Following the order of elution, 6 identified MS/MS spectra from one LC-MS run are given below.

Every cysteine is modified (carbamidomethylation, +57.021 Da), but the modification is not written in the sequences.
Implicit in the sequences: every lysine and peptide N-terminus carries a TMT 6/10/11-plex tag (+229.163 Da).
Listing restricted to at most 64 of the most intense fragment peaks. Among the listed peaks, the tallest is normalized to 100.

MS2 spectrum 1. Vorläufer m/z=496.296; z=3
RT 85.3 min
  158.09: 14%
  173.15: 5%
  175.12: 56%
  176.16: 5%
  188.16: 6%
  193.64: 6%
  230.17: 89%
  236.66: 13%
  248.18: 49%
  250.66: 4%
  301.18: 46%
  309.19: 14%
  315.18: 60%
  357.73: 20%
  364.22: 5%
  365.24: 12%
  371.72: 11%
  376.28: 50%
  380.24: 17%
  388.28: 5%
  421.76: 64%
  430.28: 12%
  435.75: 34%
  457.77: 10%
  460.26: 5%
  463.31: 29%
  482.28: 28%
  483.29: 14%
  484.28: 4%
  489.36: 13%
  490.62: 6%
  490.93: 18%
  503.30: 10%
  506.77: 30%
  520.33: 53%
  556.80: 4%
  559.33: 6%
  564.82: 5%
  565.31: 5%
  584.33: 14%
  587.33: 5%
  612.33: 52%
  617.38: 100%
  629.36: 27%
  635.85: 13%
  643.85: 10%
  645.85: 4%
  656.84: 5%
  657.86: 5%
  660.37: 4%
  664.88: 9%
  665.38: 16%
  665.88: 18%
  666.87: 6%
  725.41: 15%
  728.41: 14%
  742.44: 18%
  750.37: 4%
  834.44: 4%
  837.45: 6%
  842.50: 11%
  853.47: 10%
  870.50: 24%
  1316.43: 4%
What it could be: {"RNELQPGSK": "99%"}
Peaks accounted for:
376.28 → y1
463.31 → y2
520.33 → y3
617.38 → y4
309.19 → y4++
193.64 → b1++
250.66 → b2++
629.36 → b3
315.18 → b3++
742.44 → b4
371.72 → b4++
870.50 → b5
435.75 → b5++
484.28 → b6++
503.30 → y3-NH3
728.41 → y5-NH3
364.22 → y5-H2O++
483.29 → b2-NH3
612.33 → b3-NH3
725.41 → b4-NH3
853.47 → b5-NH3
842.50 → a5
490.62 → prec-NH3+++
230.17 → whole tag

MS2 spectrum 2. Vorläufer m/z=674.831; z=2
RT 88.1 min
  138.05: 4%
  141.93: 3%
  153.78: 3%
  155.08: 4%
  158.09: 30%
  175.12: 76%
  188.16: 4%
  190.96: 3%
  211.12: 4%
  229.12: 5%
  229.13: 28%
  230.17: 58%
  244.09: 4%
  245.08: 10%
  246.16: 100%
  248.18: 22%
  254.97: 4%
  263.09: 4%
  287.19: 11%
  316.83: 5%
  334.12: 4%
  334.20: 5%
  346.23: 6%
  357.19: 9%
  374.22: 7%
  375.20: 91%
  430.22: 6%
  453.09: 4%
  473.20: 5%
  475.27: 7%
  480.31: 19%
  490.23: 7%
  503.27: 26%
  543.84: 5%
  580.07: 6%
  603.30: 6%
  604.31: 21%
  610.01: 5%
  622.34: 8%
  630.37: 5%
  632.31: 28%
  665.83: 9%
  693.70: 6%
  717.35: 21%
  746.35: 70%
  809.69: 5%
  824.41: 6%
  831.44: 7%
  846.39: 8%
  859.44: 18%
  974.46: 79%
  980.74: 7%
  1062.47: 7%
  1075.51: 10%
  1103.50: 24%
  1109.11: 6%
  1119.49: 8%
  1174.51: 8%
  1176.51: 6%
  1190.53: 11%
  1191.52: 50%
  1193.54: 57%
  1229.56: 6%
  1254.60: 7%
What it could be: {"GSEENLDEAR": "99%"}
Peaks accounted for:
175.12 → y1
246.16 → y2
375.20 → y3
490.23 → y4
717.35 → y6
846.39 → y7
1062.47 → y9
287.19 → b1
374.22 → b2
503.27 → b3
632.31 → b4
746.35 → b5
859.44 → b6
974.46 → b7
1103.50 → b8
158.09 → y1-NH3
229.13 → y2-NH3
357.19 → y3-H2O
473.20 → y4-NH3
346.23 → a2
475.27 → a3
604.31 → a4
831.44 → a6
1075.51 → a8
665.83 → prec-H2O++
229.12 → int LD
244.09 → int EN
245.08 → int DE
230.17 → whole tag

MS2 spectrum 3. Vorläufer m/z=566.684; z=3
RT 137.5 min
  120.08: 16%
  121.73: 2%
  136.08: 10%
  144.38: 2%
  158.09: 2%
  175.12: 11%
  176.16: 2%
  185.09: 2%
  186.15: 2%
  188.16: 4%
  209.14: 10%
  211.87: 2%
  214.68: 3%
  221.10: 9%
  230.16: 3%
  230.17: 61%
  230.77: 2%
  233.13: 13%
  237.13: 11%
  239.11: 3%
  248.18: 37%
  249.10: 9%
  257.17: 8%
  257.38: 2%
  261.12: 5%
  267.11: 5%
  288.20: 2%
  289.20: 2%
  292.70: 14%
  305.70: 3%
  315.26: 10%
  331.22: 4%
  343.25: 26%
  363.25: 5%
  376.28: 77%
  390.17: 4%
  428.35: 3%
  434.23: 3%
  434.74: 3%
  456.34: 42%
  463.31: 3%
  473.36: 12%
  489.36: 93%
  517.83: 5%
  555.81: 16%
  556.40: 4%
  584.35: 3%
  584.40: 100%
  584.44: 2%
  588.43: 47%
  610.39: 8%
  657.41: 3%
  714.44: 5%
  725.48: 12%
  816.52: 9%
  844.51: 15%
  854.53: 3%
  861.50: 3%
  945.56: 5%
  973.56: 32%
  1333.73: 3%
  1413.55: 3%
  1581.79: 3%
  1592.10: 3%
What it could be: {"LIQPYEHVIK": "99%"}
Peaks accounted for:
376.28 → y1
489.36 → y2
588.43 → y3
725.48 → y4
363.25 → y4++
854.53 → y5
343.25 → b1
456.34 → b2
584.40 → b3
844.51 → b5
973.56 → b6
555.81 → b7++
315.26 → a1
428.35 → a2
556.40 → a3
816.52 → a5
945.56 → a6
209.14 → int HV-CO
233.13 → int PY-CO
237.13 → int HV
239.11 → int EH-CO
249.10 → int EH-H2O
261.12 → int PY
267.11 → int EH
390.17 → int PYE
136.08 → Y immonium
230.17 → whole tag
Further peaks fit a co-eluting peptide: LTVNGFVEPHK, 3+, precursor 567.00. Ions: y3 610.39, b4 657.41, b5 714.44, b6 861.50

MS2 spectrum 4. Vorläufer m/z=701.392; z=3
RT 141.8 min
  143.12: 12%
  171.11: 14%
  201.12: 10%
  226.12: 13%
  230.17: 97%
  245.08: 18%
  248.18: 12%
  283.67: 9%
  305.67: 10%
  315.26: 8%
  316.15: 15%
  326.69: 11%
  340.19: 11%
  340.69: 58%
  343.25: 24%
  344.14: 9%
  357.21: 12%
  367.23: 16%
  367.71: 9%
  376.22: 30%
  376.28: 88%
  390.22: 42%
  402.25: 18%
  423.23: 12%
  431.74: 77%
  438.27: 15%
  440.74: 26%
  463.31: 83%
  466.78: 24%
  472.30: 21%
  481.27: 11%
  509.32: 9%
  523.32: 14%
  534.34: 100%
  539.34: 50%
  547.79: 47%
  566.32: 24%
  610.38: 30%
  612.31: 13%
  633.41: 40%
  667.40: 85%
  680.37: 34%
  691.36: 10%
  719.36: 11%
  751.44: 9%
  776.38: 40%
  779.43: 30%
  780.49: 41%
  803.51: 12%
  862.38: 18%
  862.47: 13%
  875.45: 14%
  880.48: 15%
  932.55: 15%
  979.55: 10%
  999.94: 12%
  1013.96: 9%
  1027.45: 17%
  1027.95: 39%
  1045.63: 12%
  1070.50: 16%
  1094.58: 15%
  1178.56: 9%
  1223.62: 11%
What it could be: {"HAQNVTVDEVIGAYK": "99%"}
Peaks accounted for:
376.28 → y1
539.34 → y2
610.38 → y3
667.40 → y4
780.49 → y5
367.23 → b1
438.27 → b2
566.32 → b3
283.67 → b3++
680.37 → b4
340.69 → b4++
779.43 → b5
390.22 → b5++
880.48 → b6
440.74 → b6++
979.55 → b7
1094.58 → b8
547.79 → b8++
1223.62 → b9
612.31 → b9++
862.47 → b6-H2O
431.74 → b6-H2O++
481.27 → b7-H2O++
751.44 → a5
143.12 → int IG-CO
171.11 → int IG
201.12 → int VT
245.08 → int DE
316.15 → int TVD
344.14 → int VDE
230.17 → whole tag

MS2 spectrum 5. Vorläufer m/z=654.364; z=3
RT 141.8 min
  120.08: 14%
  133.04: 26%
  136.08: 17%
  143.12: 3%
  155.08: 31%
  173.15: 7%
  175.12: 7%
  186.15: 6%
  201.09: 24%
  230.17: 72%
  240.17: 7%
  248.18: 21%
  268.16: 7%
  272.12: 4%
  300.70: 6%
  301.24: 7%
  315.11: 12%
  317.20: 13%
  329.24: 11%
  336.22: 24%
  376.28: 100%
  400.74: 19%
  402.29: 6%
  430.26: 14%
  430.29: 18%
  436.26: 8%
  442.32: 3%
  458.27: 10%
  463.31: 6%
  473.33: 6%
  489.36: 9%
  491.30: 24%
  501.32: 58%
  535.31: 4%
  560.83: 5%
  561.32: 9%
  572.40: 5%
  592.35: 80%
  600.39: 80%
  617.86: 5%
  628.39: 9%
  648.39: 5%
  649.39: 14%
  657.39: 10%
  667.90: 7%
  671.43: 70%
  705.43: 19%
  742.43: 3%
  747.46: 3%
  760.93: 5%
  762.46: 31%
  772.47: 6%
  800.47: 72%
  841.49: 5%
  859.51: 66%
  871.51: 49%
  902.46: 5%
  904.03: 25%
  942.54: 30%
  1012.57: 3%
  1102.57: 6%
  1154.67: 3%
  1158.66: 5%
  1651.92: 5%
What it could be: {"SIAVAEAACPGITDK": "99%"}
Peaks accounted for:
376.28 → y1
491.30 → y2
592.35 → y3
705.43 → y4
762.46 → y5
859.51 → y6
430.26 → y6++
317.20 → b1
430.29 → b2
501.32 → b3
600.39 → b4
671.43 → b5
800.47 → b6
871.51 → b7
942.54 → b8
1102.57 → b9
841.49 → y6-H2O
402.29 → a2
473.33 → a3
572.40 → a4
772.47 → a6
155.08 → int PG
201.09 → int AE
268.16 → int PGI
272.12 → int AEA
315.11 → int CPG
133.04 → C(cam) immonium
230.17 → whole tag

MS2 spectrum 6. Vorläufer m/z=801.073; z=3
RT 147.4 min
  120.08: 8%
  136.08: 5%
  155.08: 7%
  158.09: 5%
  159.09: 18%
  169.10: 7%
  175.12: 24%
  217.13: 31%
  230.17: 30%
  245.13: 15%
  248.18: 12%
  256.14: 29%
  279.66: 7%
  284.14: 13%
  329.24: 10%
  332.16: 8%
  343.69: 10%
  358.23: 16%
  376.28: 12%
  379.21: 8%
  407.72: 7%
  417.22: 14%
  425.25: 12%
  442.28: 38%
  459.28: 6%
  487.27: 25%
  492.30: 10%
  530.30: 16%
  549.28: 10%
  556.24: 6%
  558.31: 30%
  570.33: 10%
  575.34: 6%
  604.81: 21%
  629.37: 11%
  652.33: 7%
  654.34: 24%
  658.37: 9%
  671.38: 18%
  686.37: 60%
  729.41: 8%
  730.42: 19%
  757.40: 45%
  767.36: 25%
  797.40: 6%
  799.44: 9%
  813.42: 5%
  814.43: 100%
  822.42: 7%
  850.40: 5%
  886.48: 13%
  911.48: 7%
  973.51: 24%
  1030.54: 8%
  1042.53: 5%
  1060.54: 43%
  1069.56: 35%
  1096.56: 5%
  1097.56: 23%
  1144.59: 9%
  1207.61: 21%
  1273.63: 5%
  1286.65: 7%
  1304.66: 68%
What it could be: {"QEAQAGPWPFSSSQTQPAVR": "99%"}
Peaks accounted for:
175.12 → y1
442.28 → y4
570.33 → y5
671.38 → y6
799.44 → y7
886.48 → y8
973.51 → y9
1060.54 → y10
1207.61 → y11
1304.66 → y12
358.23 → b1
487.27 → b2
558.31 → b3
686.37 → b4
757.40 → b5
814.43 → b6
911.48 → b7
1097.56 → b8
158.09 → y1-NH3
425.25 → y4-NH3
1042.53 → y10-H2O
1286.65 → y12-H2O
797.40 → b6-NH3
459.28 → a2
658.37 → a4
729.41 → a5
1069.56 → a8
155.08 → int GP
169.10 → int PA
217.13 → int PF-CO
245.13 → int PF
256.14 → int PW-CO
284.14 → int PW
332.16 → int PFS
120.08 → F immonium
159.09 → W immonium
230.17 → whole tag

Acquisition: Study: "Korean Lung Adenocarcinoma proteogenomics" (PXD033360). The sample was obtained from Homo sapiens. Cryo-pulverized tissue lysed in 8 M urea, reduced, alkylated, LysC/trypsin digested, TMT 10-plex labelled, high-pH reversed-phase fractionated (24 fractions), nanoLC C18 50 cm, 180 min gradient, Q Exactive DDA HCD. The sample: material: lung tissue; clinical group: never-smoker lung adenocarcinoma without EGFR or ALK alteration; extract: tryptic peptides, high-pH reversed-phase fraction, global proteome; fraction: 15. Cleaved with trypsin. MS/MS on Q Exactive, fragmentation by HCD.